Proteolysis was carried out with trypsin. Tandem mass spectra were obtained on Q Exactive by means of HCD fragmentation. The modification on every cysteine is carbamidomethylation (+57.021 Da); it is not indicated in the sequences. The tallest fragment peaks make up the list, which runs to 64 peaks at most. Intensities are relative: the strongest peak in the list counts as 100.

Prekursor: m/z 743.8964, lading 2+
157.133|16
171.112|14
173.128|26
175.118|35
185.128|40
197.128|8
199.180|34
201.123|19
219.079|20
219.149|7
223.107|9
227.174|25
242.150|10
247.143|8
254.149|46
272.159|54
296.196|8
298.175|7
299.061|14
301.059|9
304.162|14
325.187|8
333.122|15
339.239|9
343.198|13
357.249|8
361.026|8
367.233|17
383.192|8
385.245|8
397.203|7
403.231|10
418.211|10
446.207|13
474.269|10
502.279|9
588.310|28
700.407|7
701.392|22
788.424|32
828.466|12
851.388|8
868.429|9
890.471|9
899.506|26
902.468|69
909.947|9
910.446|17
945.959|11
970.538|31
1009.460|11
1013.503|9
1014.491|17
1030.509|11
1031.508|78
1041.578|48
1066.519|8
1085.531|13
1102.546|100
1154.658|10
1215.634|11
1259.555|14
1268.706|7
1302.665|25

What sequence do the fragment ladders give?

The 2+ precursor ion, m/z 743.8964, has neutral mass 1485.778 Da.

The y series is read from the C-terminus and starts from water plus a proton (19.018):
y1 175.118: +156.100 = R
y2 304.162: +129.044 = E
y3 403.231: +99.069 = V
y4 474.269: +71.038 = A
y5 588.310: +114.041 = N
y6 701.392: +113.082 = L/I
y7 788.424: +87.032 = S
y8 902.468: +114.044 = N
y9 1031.508: +129.040 = E
y10 1102.546: +71.038 = A
y11 1215.634: +113.088 = L/I
y12 1302.665: +87.031 = S
Gap between the last y ion and the whole peptide (MH+): 184.12 = a gap that may be A + L/I (this step gives no order)

b ions: N-terminus first, starting mass one proton (1.007):
b2 185.128: +184.121 = a gap that may be A + L/I (this step gives no order)
b3 272.159: +87.031 = S
b4 385.245: +113.086 = L/I

Result: (184.121 Da)SLAENSLNAVER, incomplete where a mass is shown. Leu and Ile weigh the same, so both are written L.

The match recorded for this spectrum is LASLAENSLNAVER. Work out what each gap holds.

184.121 = LA (calculated 184.121)
Whole peptide: calculated 1485.779 Da, measured 1485.778.

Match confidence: 0.99
Peak annotations: 157.133 [a2] | 171.112 [int(AV)] | 173.128 [int(SL-CO)] | 175.118 [y1] | 185.128 [b2] | 201.123 [int(SL)] | 254.149 [b3-H2O] | 272.159 [b3] | 304.162 [y2] | 343.198 [int(ASLA)] | 357.249 [a4] | 367.233 [b4-H2O] | 385.245 [b4] | 403.231 [y3] | 474.269 [y4] | 588.310 [y5] | 701.392 [y6] | 788.424 [y7] | 902.468 [y8] | 1013.503 [y9-H2O] | 1014.491 [y9-NH3] | 1031.508 [y9] | 1085.531 [y10-NH3] | 1102.546 [y10] | 1215.634 [y11] | 1302.665 [y12]